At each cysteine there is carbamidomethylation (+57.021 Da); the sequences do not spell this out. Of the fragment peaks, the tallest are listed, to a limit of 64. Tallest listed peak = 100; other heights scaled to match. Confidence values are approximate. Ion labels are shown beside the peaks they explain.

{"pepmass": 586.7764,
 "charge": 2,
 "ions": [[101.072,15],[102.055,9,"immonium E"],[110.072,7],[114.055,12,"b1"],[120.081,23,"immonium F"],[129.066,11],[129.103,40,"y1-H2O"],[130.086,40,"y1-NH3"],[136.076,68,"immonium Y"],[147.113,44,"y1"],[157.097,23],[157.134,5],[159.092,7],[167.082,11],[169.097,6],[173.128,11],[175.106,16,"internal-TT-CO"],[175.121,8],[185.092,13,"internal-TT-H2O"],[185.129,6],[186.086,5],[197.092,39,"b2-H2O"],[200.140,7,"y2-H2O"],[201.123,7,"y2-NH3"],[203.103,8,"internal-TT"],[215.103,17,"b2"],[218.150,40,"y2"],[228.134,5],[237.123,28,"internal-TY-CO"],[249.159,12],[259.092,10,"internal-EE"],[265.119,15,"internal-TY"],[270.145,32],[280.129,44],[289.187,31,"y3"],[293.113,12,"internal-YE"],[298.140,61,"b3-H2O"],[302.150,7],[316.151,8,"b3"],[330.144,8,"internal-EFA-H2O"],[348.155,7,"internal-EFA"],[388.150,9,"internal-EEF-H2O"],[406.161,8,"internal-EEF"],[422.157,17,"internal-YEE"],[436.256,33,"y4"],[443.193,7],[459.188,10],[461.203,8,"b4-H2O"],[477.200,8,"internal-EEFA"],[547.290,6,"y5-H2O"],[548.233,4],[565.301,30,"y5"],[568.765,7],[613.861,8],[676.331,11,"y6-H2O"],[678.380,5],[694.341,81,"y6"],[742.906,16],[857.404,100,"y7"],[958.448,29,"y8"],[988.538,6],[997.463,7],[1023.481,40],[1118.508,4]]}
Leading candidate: [Acetyl]-ATTYEEFAAK [high]
Modifications: acetylation on the N-terminus | Precursor mass error: -1.3 ppm | Backbone bonds with an ion: 9 of 9 | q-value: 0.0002 | From protein: Kinetoplastid membrane protein 11 (KMP-11/1, P69300) | Protein positions: 2-11

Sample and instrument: Organism(s): Trypanosoma brucei. Conditions of this sample: material: cells; time: bloodstream form. Proteolysis: trypsin. The instrument in this experiment was Q Exactive. The software merged each recognised isotope cluster into one peak at charge 1.